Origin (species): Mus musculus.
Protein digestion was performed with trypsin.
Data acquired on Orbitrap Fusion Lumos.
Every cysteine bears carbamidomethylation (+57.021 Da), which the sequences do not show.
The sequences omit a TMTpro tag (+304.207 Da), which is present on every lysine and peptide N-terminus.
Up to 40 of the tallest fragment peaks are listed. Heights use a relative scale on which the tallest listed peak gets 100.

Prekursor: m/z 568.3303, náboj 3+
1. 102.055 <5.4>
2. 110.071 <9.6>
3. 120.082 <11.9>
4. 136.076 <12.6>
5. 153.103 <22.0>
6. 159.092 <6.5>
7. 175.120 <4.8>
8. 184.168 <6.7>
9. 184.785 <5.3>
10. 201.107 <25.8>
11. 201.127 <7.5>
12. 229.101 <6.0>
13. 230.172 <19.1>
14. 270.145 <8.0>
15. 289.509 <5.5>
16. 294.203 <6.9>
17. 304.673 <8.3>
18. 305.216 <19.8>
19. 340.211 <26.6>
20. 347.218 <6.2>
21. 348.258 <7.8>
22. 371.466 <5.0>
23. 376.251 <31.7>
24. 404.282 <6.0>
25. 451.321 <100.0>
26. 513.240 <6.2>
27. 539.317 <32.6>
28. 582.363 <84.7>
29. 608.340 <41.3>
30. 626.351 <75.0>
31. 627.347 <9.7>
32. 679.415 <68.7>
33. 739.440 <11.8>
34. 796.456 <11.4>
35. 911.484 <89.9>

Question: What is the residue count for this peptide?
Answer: Number of residues: 10.

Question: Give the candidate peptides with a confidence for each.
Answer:
* AYSLGDLPMK (prob. 99%)

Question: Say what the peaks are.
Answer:
Imm-Y: 136.076
internal PM-CO: 201.107
internal PM: 229.101
cleaved tag: 305.216
y(3)(2+): 340.211
a(1): 348.258
b(1): 376.251
y(1): 451.321
b(2): 539.317
y(2): 582.363
b(3)-H2O: 608.340
b(3): 626.351
y(3): 679.415
b(4): 739.440
b(5): 796.456
b(6): 911.484

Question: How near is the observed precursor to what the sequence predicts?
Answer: The error is +4.1 ppm, given a calculated m/z of 568.3280.

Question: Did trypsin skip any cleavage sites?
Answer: No.

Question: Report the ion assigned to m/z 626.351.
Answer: Peak m/z 626.351 -> b(3): the first 3 residues (AYS), charge 1+.

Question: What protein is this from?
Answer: G protein-activated inward rectifier potassium channel 1 (Kcnj3, P63250), residues 427 to 436.